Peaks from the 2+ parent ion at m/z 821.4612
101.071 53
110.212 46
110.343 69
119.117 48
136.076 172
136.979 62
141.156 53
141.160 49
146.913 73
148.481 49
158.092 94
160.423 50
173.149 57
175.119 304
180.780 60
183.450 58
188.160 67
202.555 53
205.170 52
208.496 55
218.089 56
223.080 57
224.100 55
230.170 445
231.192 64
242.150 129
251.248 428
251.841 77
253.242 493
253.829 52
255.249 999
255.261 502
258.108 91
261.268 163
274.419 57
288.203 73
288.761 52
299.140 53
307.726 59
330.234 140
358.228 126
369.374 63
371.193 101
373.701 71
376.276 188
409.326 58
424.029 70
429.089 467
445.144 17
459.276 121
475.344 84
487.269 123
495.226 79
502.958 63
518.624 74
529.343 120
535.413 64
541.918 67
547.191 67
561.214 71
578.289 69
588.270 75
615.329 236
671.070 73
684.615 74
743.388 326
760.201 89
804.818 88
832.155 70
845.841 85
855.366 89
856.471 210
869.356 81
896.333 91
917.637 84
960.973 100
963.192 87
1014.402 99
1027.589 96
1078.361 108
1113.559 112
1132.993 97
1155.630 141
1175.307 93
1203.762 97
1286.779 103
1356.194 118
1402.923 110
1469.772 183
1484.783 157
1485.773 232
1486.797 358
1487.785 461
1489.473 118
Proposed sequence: (tmt)-QEQQLQEIQLR
Chance of being right: 0.99
Molecular formula: C67[13C]4H121N20[15N]O23
Calculated monoisotopic mass: 1640.9049 Da
Error: +1.8 ppm
Share of listed intensity explained: 20%
Cleavages seen: 8 of 10
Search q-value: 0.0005
Observed mass: 1640.908 Da
Order not shown by the fragments: Q6-E7, I8-Q9
What each peak is:
175.119 → y1+
288.203 → y2+
529.343 → y4+
1027.589 → y8+
358.228 → b1+
487.269 → b2+
615.329 → b3+
743.388 → b4+
856.471 → b5+
158.092 → y1-NH3+
330.234 → a1+
459.276 → a2+
101.071 → imm. Q
230.170 → whole tag

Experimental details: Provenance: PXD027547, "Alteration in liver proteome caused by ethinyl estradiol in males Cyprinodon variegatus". The sample analysed here came from Cyprinodon variegatus. Conditions of this sample: run type: fraction series; material: liver; sex: male; TMT mix: 5 ethinyl estradiol 100 ng/L pools and 5 solvent control (DMSO) pools; time: 7 days exposure. Proteolysis was carried out with trypsin. Spectrometer: LTQ Orbitrap Elite.